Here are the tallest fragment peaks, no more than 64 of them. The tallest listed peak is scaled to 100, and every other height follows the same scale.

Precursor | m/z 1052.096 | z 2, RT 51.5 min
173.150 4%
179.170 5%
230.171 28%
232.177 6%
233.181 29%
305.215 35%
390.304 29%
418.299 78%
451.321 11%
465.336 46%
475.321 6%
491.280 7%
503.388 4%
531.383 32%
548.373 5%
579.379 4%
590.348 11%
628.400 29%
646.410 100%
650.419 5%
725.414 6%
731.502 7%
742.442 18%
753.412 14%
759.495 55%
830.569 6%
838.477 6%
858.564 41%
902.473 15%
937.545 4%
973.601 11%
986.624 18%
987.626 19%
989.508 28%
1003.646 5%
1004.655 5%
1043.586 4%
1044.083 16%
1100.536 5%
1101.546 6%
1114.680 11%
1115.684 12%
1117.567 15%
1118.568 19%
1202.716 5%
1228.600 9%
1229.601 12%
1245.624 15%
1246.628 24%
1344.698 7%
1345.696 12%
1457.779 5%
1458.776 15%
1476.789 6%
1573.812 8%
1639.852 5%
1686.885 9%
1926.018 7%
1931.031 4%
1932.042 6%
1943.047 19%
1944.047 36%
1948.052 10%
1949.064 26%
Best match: (+304.21)-LLDLVQQSC(+71.04)NYK(+304.21) 70%
Neutral mass: 2102.177 Da
Fragment matches:
173.150 4% = ?
179.170 5% = ?
230.171 28% = ?
232.177 6% = ?
233.181 29% = ?
305.215 35% = whole tag
390.304 29% = a1
418.299 78% = b1
451.321 11% = y1
465.336 46% = ?
475.321 6% = ?
491.280 7% = ?
503.388 4% = a2
531.383 32% = b2
548.373 5% = ?
579.379 4% = ?
590.348 11% = ?
628.400 29% = b3-H2O
646.410 100% = b3
650.419 5% = ?
725.414 6% = ?
731.502 7% = a4
742.442 18% = ?
753.412 14% = ?
759.495 55% = b4
830.569 6% = a5
838.477 6% = ?
858.564 41% = b5
902.473 15% = y4
937.545 4% = ?
973.601 11% = ?
986.624 18% = b6
987.626 19% = b6 iso1
989.508 28% = y5
1003.646 5% = ?
1004.655 5% = ?
1043.586 4% = p-NH3++
1044.083 16% = ?
1100.536 5% = y6-NH3
1101.546 6% = y6-NH3 iso1
1114.680 11% = b7
1115.684 12% = b7 iso1
1117.567 15% = y6
1118.568 19% = y6 iso1
1202.716 5% = ?
1228.600 9% = y7-NH3
1229.601 12% = y7-NH3 iso1
1245.624 15% = y7
1246.628 24% = ?
1344.698 7% = y8
1345.696 12% = y8 iso1
1457.779 5% = y9
1458.776 15% = ?
1476.789 6% = ?
1573.812 8% = ?
1639.852 5% = ?
1686.885 9% = ?
1926.018 7% = ?
1931.031 4% = ?
1932.042 6% = ?
1943.047 19% = ?
1944.047 36% = ?
1948.052 10% = ?
1949.064 26% = ?

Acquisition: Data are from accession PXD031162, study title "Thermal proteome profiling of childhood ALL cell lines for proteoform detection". In terms of species, the sample is from Homo sapiens. Sample conditions: material: cells; health: childhood B cell precursor acute lymphoblastic leukemia; extract: soluble protein after heat treatment; fraction: 56. The digest was prepared with trypsin. The spectra come from Q Exactive HF, and fragmentation was by HCD.